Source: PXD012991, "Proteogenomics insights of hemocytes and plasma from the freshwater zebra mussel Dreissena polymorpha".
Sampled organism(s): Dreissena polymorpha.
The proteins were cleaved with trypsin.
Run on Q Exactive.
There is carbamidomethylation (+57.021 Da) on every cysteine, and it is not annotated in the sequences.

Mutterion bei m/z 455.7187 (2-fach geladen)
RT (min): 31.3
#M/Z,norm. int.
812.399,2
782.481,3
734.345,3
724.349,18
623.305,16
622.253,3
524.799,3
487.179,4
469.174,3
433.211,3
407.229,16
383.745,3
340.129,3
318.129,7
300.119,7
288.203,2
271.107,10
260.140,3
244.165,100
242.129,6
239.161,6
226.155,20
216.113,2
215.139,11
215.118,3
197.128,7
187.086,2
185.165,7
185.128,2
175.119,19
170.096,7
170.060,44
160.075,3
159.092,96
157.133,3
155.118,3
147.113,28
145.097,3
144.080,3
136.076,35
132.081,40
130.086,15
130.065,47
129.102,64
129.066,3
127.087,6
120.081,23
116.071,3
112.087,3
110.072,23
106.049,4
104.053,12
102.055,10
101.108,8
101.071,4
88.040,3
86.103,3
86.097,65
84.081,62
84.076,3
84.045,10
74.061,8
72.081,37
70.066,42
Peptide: WTSEYPK, 99%
Chemical formula: C43H59N9O13; Calculated monoisotopic mass: 909.4232 Da; Error: -0.4 ppm; Matched intensity: 56%; Organism: Dreissena polymorpha; Measured neutral mass: 909.423 Da; Residues whose order the peaks leave open: S3-E4
Peak assignments: 244.17 is y2, 159.09 is imm W, 129.10 is y1-H2O, 84.08 is imm K-NH3, 70.07 is imm P, 136.08 is imm Y, 147.11 is y1, 226.16 is y2-H2O, 724.35 is y6, 623.31 is y5, 407.23 is y3, 130.09 is y1-NH3, 84.05 is imm E-H2O, 102.06 is imm E, 74.06 is imm T, 101.11 is imm K, 318.13 is internal-TSE, 300.12 is internal-TSE-H2O, 260.14 is a2